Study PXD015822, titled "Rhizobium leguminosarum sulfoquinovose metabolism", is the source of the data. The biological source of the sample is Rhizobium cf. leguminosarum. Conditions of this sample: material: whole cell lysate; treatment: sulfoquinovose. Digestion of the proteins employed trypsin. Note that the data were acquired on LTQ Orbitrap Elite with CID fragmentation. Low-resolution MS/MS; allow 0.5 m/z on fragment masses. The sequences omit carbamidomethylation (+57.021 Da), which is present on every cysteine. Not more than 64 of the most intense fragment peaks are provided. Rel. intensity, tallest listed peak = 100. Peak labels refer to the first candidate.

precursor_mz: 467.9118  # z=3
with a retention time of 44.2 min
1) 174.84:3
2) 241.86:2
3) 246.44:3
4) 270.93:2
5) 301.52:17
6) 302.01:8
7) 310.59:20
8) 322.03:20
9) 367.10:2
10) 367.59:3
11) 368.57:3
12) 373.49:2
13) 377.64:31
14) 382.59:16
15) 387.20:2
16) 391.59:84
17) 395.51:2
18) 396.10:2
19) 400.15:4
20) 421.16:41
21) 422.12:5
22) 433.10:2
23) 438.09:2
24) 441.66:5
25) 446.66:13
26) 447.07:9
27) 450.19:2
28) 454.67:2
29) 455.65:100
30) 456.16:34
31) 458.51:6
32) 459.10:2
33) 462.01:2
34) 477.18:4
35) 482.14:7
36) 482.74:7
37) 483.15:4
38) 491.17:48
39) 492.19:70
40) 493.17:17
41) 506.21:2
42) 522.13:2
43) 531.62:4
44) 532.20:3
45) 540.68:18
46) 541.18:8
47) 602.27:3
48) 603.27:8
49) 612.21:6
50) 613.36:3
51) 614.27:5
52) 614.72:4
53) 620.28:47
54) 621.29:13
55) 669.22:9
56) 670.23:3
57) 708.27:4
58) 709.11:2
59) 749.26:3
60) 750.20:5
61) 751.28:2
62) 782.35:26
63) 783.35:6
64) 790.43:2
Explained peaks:
310.59: y5++
322.03: y2
382.59: b8-H2O++
391.59: b8++
421.16: y3
422.12: y3 M+1
446.66: b9-H2O++
455.65: b9++
491.17: b10++
492.19: y4
493.17: y4 M+1
540.68: b11++
602.27: y5-H2O
603.27: y5-NH3
612.21: b6
613.36: b6 M+1
614.27: b12++
620.28: y5
621.29: y5 M+1
669.22: b7
670.23: b7 M+1
782.35: b8
783.35: b8 M+1
790.43: y7
Sequence: GGRPDEGLQAVFR
Certainty: near certain, 99%
Molecular formula: C60H96N20O19
Monoisotopic mass: 1400.7161 Da
Precursor error: -1.8 ppm
Matched intensity: 73%
Cleavages seen: 7 of 12
Source protein: DNA-directed RNA polymerase subunit beta (rpoB, A0A7Y2RC30)